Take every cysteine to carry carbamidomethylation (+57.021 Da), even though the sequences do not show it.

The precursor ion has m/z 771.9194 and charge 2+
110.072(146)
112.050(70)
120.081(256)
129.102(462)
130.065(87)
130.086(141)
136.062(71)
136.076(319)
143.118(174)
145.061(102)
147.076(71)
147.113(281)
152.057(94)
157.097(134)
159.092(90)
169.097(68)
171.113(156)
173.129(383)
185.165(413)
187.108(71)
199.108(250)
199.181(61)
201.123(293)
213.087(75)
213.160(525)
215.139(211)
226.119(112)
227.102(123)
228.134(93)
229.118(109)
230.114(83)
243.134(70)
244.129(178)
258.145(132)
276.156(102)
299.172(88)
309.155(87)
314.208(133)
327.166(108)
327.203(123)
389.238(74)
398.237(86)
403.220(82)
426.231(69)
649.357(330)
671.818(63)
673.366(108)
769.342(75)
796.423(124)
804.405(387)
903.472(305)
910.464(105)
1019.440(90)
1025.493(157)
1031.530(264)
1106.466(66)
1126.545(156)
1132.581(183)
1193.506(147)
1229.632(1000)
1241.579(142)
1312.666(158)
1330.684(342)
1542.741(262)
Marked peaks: 403.22 -> y4; 673.37 -> y6 +NR; 804.41 -> y7 +M; 903.47 -> y8 +V; 1031.53 -> y9 +Q; 1132.58 -> y10 +T; 1229.63 -> y11 +P; 1330.68 -> y12 +T; 213.16 -> b2 +VL; 314.21 -> b3 +T; 201.12 -> y2-H2O; 1312.67 -> y12-H2O; 185.17 -> a2; 309.16 -> internal-PTQ-H2O; 327.17 -> internal-PTQ
Peptide call: VLTPTQVMNRPSSI
Match probability: 0.99
Elemental formula: C66H115N19O21S
Mass error: +0.4 ppm
Matched intensity: 39%
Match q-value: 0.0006
Source protein: Phosphatidylethanolamine-binding protein 1 (Pebp1, P70296)
Taxon: Mus musculus
Measured neutral mass: 1541.824 Da
Cleavage: one end was not made by the enzyme
Residues the ladder does not order: V1-L2, N9-R10, P11-I14

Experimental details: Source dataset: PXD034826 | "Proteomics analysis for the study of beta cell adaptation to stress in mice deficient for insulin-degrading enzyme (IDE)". The sample was taken from Mus musculus. Recorded for this sample: strain: NOD; material: pancreatic islets. Cleavage enzyme: trypsin. The data come from timsTOF. Fragment peaks have been charge-reduced to 1+ wherever their charge could be determined.